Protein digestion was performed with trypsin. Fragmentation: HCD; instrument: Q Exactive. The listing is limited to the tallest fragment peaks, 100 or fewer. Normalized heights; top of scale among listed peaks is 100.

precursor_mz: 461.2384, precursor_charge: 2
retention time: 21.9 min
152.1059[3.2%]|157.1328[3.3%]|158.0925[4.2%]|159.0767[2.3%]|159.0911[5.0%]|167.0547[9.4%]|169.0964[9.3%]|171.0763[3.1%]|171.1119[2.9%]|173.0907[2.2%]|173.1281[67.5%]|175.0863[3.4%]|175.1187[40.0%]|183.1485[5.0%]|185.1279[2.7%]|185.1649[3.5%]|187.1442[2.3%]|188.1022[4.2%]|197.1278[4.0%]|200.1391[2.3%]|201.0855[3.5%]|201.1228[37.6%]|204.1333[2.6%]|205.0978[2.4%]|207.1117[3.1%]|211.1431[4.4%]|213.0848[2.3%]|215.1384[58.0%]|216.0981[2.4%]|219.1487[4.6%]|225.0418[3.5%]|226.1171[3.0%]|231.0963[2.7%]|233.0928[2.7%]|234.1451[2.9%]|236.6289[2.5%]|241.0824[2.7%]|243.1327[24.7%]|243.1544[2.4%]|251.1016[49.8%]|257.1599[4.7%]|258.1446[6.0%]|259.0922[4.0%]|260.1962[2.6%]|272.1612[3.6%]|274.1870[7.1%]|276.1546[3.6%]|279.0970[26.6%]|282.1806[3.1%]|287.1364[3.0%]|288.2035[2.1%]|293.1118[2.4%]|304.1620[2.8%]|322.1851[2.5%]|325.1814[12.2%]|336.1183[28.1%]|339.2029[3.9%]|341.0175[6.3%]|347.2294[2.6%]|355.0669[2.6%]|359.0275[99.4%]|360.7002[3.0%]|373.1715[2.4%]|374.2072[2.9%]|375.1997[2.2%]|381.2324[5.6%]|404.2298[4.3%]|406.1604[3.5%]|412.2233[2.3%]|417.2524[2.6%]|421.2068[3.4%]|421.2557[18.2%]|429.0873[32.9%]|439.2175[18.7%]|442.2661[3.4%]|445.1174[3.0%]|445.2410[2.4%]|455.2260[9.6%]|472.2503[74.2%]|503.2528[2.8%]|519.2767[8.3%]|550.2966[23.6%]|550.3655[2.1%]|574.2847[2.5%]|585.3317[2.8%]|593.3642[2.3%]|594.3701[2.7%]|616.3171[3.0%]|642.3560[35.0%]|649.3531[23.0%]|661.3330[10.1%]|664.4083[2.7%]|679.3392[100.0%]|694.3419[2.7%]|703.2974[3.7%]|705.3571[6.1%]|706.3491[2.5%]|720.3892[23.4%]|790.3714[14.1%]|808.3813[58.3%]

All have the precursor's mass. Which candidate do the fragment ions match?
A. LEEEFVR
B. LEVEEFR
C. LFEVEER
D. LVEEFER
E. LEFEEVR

A, i.e. LEEEFVR. Matched b and y ions: 7 for A, 5 for B, 3 for C, 3 for D and 5 for E.

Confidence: secure
Peak labels: 158.0925 is y1-NH3, 175.1187 is y1, 215.1384 is a2, 243.1327 is b2, 257.1599 is y2-NH3, 274.1870 is y2, 404.2298 is y3-NH3, 406.1604 is internal EEF, 421.2557 is y3, 550.2966 is y4, 661.3330 is y5-H2O, 679.3392 is y5, 790.3714 is y6-H2O, 808.3813 is y6